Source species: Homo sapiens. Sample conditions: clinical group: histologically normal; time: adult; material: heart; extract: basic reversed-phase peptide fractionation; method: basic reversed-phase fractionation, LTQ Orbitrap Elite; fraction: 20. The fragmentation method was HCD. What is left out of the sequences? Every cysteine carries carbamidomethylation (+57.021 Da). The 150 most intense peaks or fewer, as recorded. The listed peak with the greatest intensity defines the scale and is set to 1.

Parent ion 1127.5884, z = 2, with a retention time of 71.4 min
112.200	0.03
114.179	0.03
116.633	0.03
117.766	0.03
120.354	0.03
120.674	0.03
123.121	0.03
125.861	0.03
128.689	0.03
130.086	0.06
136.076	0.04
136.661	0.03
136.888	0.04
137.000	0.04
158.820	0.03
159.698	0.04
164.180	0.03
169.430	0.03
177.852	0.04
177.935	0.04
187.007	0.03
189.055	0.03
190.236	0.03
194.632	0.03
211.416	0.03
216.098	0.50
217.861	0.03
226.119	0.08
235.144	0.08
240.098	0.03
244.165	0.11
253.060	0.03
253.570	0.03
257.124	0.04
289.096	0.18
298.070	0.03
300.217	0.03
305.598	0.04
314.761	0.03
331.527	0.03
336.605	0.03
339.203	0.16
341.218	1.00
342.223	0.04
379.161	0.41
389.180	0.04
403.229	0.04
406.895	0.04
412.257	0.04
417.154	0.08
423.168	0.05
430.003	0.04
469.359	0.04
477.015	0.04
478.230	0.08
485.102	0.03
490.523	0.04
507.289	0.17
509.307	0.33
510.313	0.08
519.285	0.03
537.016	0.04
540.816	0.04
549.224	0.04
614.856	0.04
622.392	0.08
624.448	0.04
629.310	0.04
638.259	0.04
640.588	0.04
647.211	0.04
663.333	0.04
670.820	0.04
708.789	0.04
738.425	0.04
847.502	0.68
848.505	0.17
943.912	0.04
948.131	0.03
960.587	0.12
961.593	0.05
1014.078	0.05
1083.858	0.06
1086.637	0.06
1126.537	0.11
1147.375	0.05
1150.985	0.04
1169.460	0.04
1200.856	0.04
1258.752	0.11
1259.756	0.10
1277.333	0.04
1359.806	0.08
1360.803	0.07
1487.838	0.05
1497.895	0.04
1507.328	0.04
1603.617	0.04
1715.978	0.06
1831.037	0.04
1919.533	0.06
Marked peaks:
- y1-NH3, 130.086
- Y immonium, 136.076
- b2, 216.098
- int. PQ, 226.119
- y2, 244.165
- int. QQ, 257.124
- int. CQ, 289.096
- int. QIP, 339.203
- y3, 341.218
- y3+i, 342.223
- b3, 379.161
- y4, 412.257
- int. CQQ, 417.154
- int. YVC, 423.168
- b4, 478.230
- int. PQLPA, 507.289
- y5, 509.307
- y5+i, 510.313
- y6, 622.392
- b5, 638.259
- y8, 847.502
- y8+i, 848.505
- y9, 960.587
- y9+i, 961.593
- y12, 1258.752
- y12+i, 1259.756
- y13, 1359.806
- y13+i, 1360.803
Peptide: SQYVCQQTGLQIPQLPAPPK picked at isotope +1
P(correct): 0.90
PTMs: only the fixed ones
Formula: C100H161N27O30S
Monoisotopic mass: 2252.1623 Da
Intensity explained: 63%
Order not shown by the fragments: S1-Q2, G9-Q11, P13-Q14, P19-K20